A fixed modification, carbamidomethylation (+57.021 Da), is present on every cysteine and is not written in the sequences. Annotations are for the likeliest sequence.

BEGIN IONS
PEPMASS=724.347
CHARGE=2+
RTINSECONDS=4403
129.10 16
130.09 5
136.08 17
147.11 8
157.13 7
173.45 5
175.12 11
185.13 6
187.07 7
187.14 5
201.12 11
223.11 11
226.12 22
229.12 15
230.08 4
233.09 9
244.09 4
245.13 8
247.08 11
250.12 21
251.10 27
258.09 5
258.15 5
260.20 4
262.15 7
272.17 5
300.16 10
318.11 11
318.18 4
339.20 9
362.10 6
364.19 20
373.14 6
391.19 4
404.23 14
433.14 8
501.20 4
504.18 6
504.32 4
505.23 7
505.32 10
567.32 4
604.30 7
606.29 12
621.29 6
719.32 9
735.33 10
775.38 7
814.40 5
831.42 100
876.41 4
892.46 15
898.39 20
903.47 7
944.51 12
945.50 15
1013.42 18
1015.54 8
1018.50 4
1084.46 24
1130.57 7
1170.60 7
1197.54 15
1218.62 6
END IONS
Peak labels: y1 at 175.12, y2 at 262.15, y3 at 391.19, y5 at 621.29, y7 at 831.42, y8 at 944.51, y9 at 1015.54, y10 at 1130.57, b2 at 187.07, b3 at 318.11, b4 at 433.14, b5 at 504.18, y7-NH3 at 814.40, internal-DAL at 300.16, internal-DMD at 362.10
Leading candidate: ADMDALPITEESR
Match confidence: 90%
Mods: none; Elemental formula: C59H98N16O24S; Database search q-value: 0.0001; Species: Fusobacterium nucleatum; Observed mass: 1446.679 Da; Order not fixed by the main ion series: A1-D2, P7-I8, T9-E10

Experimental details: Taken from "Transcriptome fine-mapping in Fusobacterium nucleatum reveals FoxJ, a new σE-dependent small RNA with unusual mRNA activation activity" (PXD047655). organism=Fusobacterium nucleatum subsp. nucleatum ATCC 23726. Recorded for this sample: strain: ATCC 23726; material: cells; genome: NZ_CP028109.1. Digestion of the proteins employed trypsin. Peptides were fragmented with HCD and the spectra were recorded on Orbitrap Fusion.